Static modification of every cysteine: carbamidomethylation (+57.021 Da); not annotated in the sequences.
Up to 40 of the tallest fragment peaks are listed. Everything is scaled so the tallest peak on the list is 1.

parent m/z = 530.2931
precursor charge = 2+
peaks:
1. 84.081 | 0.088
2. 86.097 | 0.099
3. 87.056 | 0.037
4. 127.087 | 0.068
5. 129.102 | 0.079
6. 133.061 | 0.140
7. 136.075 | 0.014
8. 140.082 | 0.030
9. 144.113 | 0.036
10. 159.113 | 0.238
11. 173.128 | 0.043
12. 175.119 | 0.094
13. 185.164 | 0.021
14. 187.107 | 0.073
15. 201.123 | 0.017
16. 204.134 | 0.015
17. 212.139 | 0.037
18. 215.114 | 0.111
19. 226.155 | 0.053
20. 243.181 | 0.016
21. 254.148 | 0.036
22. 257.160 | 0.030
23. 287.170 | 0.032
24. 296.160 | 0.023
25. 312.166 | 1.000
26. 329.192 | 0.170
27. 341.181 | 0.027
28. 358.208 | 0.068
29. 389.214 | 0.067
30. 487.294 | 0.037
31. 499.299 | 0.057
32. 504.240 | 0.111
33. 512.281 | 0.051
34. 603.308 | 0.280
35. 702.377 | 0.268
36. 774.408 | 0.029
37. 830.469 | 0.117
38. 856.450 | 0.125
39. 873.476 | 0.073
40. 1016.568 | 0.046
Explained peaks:
m/z 159.11: a(2)
m/z 175.12: y(1)
m/z 187.11: b(2)
m/z 341.18: b(3)-NH3
m/z 358.21: b(3)
m/z 389.21: y(3)
m/z 504.24: y(4)
m/z 603.31: y(5)
m/z 702.38: y(6)
m/z 856.45: y(7)-NH3
m/z 873.48: y(7)
Peptide matches:
* SVK(carb)VVDVDR (prob. 90%)
Formula: C44H78N14O16 | Explained intensity: 36% | Bond coverage: 6 of 8 | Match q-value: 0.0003 | Protein match: Phosphoenolpyruvate synthase (ppsA, Q02KR1) | Protein positions: 273-281 | Measured neutral mass: 1058.572 Da | Order not shown by the fragments: S1-V2, V7-D8

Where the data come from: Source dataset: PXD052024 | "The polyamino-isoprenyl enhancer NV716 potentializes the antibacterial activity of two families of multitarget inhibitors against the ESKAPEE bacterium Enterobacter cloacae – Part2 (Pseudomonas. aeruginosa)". Sample: Pseudomonas aeruginosa BWHPSA046. Sample conditions: strain: PAO1; material: total cell lysate; extract: streptavidin enrichment of desthiobiotin-clicked proteins. The protease used was trypsin. Acquisition instrument: Q Exactive Plus. The software merged each recognised isotope cluster into one peak at charge 1.